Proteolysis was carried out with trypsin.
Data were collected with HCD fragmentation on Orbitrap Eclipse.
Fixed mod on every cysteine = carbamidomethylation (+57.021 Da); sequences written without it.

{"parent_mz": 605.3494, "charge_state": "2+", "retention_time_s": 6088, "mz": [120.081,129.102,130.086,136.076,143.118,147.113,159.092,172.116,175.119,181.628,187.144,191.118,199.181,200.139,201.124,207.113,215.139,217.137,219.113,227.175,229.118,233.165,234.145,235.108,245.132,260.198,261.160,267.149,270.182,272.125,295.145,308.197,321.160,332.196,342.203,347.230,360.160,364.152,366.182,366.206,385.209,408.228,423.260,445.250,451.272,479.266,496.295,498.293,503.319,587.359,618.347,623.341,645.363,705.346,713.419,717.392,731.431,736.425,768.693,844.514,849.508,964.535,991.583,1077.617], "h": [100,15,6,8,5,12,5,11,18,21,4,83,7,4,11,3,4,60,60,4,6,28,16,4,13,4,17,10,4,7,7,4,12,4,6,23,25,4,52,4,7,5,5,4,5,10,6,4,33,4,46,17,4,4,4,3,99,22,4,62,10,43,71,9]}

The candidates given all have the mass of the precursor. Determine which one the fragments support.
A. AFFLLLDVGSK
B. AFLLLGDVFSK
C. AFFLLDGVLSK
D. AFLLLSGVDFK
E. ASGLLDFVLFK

C, peptide AFFLLDGVLSK. How many b and y ions match? 10 for A, 6 for B, 12 for C, 5 for D and 1 for E.

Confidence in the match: 99%
Peak identities:
  120.081 F immonium
  129.102 y1-H2O
  130.086 y1-NH3
  147.113 y1
  191.118 a2
  199.181 internal-LL-CO
  201.124 internal-LS
  219.113 b2
  227.175 internal-LL
  229.118 internal-LD
  233.165 internal-FL-CO
  234.145 y2
  261.160 internal-FL
  267.149 internal-FF-CO
  270.182 internal-GVL
  272.125 internal-DGV
  295.145 internal-FF
  342.203 internal-LLD
  347.230 y3
  366.182 b3
  385.209 internal-LDGV
  408.228 internal-FFL
  451.272 a4
  479.266 b4
  496.295 y9++
  503.319 y5
  618.347 y6
  713.419 y7-H2O
  731.431 y7
  844.514 y8
  991.583 y9